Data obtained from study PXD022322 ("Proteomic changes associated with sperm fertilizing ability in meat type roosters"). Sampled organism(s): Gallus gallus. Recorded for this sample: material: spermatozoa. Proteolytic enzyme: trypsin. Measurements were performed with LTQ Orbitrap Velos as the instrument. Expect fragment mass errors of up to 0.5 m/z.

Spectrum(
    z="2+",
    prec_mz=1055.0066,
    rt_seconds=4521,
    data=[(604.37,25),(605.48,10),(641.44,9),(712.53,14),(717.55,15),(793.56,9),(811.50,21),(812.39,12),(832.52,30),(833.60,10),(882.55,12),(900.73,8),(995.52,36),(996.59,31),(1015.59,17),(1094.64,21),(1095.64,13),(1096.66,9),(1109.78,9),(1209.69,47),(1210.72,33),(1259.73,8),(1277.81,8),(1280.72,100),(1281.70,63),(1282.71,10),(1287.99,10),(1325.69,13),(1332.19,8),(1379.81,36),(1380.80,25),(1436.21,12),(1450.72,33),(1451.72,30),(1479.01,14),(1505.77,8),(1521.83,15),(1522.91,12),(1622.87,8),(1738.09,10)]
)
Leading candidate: GTGGVDTAAVADVYDISNLDR
How sure: near certain, 99%
Explained intensity: 83%; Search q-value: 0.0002; Taxon: Gallus gallus; Residues the ladder does not order: G1-V5, S17-R21
Labelled peaks:
- y5, 604.37
- y5 isotope, 605.48
- b9-H2O, 712.53
- y6, 717.55
- b10-H2O, 811.50
- b10-H2O isotope, 812.39
- y7, 832.52
- y7 isotope, 833.60
- b11-H2O, 882.55
- y8, 995.52
- b12, 1015.59
- y9, 1094.64
- y9 isotope, 1095.64
- y10, 1209.69
- y10 isotope, 1210.72
- b14-H2O, 1259.73
- b14, 1277.81
- y11, 1280.72
- y11 isotope, 1281.70
- y12, 1379.81
- y12 isotope, 1380.80
- y13, 1450.72
- y13 isotope, 1451.72
- b16, 1505.77
- y14, 1521.83
- y14 isotope, 1522.91
- y15, 1622.87
- y16, 1738.09